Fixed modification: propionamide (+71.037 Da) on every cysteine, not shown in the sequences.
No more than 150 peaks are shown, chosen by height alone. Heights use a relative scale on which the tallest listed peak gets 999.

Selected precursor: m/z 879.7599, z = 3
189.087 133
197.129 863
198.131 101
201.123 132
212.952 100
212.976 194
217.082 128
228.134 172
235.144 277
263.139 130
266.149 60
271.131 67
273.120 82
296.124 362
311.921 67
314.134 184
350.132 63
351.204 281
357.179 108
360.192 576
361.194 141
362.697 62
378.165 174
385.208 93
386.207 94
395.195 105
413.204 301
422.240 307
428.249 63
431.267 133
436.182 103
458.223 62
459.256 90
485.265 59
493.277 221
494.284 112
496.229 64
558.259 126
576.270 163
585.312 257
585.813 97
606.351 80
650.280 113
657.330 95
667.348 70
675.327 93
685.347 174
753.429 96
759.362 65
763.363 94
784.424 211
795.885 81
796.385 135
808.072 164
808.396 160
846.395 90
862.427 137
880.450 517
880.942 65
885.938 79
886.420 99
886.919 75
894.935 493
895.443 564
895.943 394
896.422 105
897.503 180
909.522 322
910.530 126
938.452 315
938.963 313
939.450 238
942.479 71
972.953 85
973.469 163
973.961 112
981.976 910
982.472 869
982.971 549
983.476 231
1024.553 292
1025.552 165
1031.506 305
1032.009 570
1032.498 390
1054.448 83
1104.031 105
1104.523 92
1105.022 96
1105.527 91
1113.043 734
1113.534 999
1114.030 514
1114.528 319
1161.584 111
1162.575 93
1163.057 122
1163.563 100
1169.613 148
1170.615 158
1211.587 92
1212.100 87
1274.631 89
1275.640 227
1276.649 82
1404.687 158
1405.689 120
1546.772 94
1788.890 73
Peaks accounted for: y3+ +GFK 351.204, y4+ +A 422.240, y5+ +A 493.277, y6+ +I 606.351, y7+ +F 753.429, y9+ +GV 909.522, y10+ +N[Deamidated] 1024.553, y11+ +H 1161.584, y12+ +N 1275.640, y13+ +E 1404.687, y14++ +W 795.885, y16+ +PT 1788.890, y16++ 894.935, y17++ +S 938.452, y18++ +S 981.976, y19++ +V 1031.506, y20++ +Y 1113.043, b2+ +DT 217.082, b3+ +P 314.134, b4+ +V 413.204, b5+ +Y 576.270, b6+ +V 675.327, y16-H2O++ 885.938, y16-NH3++ 886.420, y18-H2O++ 972.953, y18-NH3++ 973.469, y20-H2O++ 1104.031, b3-H2O+ 296.124, b4-H2O+ 395.195, b5-H2O+ 558.259, b6-H2O+ 657.330, a2+ 189.087, a4+ 385.208, int(PV) 197.129, int(VY-CO) 235.144, int(VY) 263.139, int(PVY) 360.192, int(VFIA) 431.267, int(PV) isotope 198.131, int(PVY) isotope 361.194, y5+ isotope 494.284, y14++ isotope 796.385, y16-NH3++ isotope 886.919, y16++ isotope 895.443, y16++ 2nd isotope 895.943, y9+ isotope 910.530, y18-NH3++ isotope 973.961, y18++ isotope 982.472, y18++ 2nd isotope 982.971, y18++ 3rd isotope 983.476, y10+ isotope 1025.552, y19++ isotope 1032.009, y20-H2O++ isotope 1104.523, y20-H2O++ 2nd isotope 1105.022, y20-H2O++ 3rd isotope 1105.527, y12+ isotope 1276.649, y13+ isotope 1405.689
Best candidate: DTPVYVSSPTWENHN[Deamidated]GVFIAAGFK, very strong
Mods: deamidation on N15
Molecular formula: C122H173N29O37
Calculated mass: 2636.2547 Da
Error: +1.2 ppm
Intensity explained: 63%
Cleavages seen: 18 of 23
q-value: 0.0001
Protein match: Aspartate aminotransferase, cytoplasmic (GOT1, P33097)
Residues: 131-154
Residues the ladder does not order: D1-T2, P9-T10, G16-V17, G22-K24

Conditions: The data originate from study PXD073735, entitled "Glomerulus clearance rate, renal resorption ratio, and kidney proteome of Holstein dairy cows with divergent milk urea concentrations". The sample analysed here came from Bos taurus. Sample conditions: strain: German Holstein; material: kidney cortex and medulla; medium: total mixed ration, 15% crude protein. The peptides result from digestion with trypsin. MS/MS acquired on Q Exactive HF.